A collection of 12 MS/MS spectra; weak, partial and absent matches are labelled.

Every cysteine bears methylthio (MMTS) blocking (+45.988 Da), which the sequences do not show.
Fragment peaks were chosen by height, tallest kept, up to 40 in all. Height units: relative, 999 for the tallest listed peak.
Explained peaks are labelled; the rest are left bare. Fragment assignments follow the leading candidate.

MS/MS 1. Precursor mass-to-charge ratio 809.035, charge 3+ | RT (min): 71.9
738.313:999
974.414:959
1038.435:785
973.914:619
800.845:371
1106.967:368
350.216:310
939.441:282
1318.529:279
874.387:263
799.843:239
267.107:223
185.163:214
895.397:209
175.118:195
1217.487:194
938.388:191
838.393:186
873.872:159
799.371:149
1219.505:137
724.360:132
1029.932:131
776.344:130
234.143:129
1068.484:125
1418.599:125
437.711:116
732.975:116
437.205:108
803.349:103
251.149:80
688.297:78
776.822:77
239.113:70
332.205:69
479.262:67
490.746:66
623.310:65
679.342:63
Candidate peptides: unassigned
Precursor neutral mass: 2424.083 Da

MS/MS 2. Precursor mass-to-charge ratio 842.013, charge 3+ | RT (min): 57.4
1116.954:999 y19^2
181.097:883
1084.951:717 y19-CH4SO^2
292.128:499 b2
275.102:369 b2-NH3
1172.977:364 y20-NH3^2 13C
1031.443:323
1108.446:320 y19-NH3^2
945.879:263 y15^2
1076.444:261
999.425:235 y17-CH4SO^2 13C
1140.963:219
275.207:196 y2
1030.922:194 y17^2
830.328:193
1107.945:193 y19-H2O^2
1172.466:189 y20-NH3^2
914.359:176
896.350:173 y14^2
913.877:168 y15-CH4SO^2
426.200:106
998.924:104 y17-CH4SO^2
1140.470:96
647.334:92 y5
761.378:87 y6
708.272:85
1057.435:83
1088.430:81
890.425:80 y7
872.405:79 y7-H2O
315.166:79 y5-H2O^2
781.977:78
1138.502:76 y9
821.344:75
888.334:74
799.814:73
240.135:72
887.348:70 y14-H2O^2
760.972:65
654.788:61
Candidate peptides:
1. YQGDGIVEDEEETM(ox)ENNEEKK and a sodium ion in place of a proton (+21.982 Da), position not fixed by the fragments | high
Precursor neutral mass: 2523.017 Da

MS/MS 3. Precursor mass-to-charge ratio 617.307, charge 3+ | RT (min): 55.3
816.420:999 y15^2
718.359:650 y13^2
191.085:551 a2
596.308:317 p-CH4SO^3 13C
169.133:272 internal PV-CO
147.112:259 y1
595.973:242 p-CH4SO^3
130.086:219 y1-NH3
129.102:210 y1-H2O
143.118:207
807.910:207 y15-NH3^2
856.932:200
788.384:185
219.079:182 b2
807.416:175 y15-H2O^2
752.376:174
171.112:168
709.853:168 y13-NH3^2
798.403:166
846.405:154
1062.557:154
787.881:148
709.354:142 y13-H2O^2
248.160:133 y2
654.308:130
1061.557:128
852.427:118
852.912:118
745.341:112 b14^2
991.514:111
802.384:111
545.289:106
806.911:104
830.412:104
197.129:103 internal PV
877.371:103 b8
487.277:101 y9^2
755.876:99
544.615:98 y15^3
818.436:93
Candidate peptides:
1. M(ox)APVPLDDSNRPASLTK + a sodium ion in place of a proton (+21.982 Da) (site open) | low
Precursor neutral mass: 1848.899 Da

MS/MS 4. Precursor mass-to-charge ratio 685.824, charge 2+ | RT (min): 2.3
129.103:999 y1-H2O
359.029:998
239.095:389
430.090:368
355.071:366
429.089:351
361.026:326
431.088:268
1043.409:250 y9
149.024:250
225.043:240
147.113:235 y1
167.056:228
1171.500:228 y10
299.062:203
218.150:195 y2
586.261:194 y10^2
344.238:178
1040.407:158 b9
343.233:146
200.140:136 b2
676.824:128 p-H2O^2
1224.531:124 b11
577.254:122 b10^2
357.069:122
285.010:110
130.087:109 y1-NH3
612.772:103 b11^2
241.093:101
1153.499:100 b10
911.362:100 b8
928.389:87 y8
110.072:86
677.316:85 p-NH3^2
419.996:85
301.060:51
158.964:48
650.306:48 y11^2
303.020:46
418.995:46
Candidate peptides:
1. AKKDDTDDEIAK plus a sodium ion in place of a proton (+21.982 Da), site not determined | high
Precursor neutral mass: 1369.633 Da

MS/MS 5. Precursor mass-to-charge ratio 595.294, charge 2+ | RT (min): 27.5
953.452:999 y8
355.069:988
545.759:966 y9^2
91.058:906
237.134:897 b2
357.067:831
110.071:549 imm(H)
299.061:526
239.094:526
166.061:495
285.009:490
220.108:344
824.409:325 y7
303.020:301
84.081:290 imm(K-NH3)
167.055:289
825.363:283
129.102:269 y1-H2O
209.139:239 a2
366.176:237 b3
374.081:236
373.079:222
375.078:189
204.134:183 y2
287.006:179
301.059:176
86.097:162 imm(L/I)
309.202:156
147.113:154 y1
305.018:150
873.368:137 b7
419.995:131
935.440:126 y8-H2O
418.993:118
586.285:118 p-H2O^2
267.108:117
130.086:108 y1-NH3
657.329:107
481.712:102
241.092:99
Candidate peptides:
1. VHELNEEIGK with a sodium ion in place of a proton (+21.982 Da) (unlocalised) | high
Precursor neutral mass: 1188.573 Da

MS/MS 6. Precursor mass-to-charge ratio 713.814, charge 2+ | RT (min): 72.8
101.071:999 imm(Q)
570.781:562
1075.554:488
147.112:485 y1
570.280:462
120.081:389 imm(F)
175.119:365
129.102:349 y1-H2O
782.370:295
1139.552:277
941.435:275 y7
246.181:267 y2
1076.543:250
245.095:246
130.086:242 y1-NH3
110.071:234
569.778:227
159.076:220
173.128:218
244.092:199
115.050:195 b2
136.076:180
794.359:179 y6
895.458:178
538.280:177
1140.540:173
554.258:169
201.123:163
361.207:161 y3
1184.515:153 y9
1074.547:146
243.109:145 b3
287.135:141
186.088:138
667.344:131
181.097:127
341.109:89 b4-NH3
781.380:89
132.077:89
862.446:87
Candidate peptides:
1. GGQDQFNW(kyn)EDVK | high
Explained intensity: 39%; Precursor neutral mass: 1425.613 Da; Order taken from the database: D4-Q5, N7-E9

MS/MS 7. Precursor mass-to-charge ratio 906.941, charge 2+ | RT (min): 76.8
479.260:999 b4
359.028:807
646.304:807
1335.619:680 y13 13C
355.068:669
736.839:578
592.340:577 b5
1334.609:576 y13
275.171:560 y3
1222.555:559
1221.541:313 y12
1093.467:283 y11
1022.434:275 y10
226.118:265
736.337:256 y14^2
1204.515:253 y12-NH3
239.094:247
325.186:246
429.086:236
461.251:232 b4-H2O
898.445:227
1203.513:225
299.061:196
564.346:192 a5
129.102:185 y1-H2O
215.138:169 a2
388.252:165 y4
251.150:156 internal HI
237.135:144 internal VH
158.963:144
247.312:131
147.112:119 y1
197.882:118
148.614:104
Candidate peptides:
1. EIVHIQAGQCGN(deam)QIGAK | low
2. EIVHIQAGQ(deam)CGNQIGAK | very low
3. EIVHLQAGQ(deam)CGNQIGAK | very low
4. EIVHIQAGQCGNQ(deam)IGAK | very low
Precursor neutral mass: 1811.867 Da

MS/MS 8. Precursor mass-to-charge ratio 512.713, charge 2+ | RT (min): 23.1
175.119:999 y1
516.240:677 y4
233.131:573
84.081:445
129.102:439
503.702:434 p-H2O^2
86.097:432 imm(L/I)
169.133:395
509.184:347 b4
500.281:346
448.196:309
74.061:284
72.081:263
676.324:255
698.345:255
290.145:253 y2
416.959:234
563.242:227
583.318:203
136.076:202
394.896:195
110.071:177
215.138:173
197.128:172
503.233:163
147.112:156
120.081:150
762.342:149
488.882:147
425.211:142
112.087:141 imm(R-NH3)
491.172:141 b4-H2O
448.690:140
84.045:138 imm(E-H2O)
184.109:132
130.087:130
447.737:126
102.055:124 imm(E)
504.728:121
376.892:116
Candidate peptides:
1. EIEDPEDR and a sodium ion in place of a proton (+21.982 Da), position not fixed by the fragments | very low
Precursor neutral mass: 1023.411 Da

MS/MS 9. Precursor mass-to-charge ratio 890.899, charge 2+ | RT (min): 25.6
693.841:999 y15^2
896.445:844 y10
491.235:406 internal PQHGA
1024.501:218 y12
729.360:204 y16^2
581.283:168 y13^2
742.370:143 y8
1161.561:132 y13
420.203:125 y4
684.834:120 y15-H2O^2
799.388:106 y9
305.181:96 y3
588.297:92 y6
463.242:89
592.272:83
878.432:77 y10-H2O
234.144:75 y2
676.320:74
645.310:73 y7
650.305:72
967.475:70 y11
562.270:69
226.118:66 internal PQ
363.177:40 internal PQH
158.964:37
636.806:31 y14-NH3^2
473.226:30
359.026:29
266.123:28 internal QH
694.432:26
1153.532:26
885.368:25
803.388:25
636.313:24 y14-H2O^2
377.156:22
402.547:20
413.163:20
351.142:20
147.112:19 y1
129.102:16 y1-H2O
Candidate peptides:
1. ATCAPQHGAPGPGPADASK as its M+2 isotope | high
Explained intensity: 86%; Precursor neutral mass: 1779.783 Da (M+2 peak); Order taken from the database: A1-C3, P5-Q6, P14-A15

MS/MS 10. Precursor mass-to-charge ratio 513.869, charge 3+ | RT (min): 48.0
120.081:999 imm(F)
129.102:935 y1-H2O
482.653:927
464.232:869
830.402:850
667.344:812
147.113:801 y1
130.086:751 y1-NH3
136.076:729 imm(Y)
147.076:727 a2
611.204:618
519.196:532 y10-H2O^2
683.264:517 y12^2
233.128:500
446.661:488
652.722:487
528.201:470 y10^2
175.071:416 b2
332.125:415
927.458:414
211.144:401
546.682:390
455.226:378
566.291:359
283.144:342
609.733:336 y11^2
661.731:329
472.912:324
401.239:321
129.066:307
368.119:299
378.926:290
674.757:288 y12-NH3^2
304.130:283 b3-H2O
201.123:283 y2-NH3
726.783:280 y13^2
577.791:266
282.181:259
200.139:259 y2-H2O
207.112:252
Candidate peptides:
1. SSFYPDGGDQETAK and a calcium ion in place of two protons (+37.947 Da), position not fixed by the fragments | low
Precursor neutral mass: 1538.585 Da

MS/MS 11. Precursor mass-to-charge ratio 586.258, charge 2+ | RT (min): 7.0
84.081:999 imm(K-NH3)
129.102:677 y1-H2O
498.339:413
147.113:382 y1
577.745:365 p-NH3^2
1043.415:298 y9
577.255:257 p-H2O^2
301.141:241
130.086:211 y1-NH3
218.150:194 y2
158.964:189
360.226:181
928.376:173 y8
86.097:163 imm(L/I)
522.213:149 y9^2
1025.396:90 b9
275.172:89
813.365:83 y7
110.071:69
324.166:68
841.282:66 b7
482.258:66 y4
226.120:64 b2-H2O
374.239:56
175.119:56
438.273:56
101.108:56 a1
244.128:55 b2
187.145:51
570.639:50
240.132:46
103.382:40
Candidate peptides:
1. KDDTDDEIAK, carrying a sodium ion in place of a proton (+21.982 Da) at an undetermined site | high
Precursor neutral mass: 1170.501 Da

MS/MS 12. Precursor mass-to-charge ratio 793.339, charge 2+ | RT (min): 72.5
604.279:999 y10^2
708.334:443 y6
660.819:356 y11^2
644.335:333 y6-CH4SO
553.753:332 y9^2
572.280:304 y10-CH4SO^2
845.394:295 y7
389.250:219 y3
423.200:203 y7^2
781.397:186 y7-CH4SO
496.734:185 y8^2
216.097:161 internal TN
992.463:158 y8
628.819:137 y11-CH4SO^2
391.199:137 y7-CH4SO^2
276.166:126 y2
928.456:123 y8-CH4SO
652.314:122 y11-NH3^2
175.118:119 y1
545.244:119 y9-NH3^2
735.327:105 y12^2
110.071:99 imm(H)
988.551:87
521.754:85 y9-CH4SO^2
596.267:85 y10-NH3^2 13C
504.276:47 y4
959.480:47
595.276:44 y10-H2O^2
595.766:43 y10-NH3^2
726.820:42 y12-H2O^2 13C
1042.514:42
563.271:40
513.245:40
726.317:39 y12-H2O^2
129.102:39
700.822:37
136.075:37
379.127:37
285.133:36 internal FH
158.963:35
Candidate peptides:
1. N(deam)CLTNFHGM(ox)DLTR as its M+1 isotope | high
Explained intensity: 93%; Precursor neutral mass: 1584.663 Da (M+1 peak); Order taken from the database: G8-M9

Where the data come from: The sample derives from Homo sapiens. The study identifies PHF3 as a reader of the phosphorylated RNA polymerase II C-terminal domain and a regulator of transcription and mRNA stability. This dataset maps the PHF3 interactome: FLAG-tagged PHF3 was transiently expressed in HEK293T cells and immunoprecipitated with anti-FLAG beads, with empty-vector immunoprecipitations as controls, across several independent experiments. The sample: strain: HEK293T; material: cells (anti-FLAG immunoprecipitate); treatment: empty vector control; time: 48 h after transfection; extract: glycine eluate, trypsin digest. The digest was prepared with trypsin. Recorded with HCD fragmentation (instrument: Q Exactive).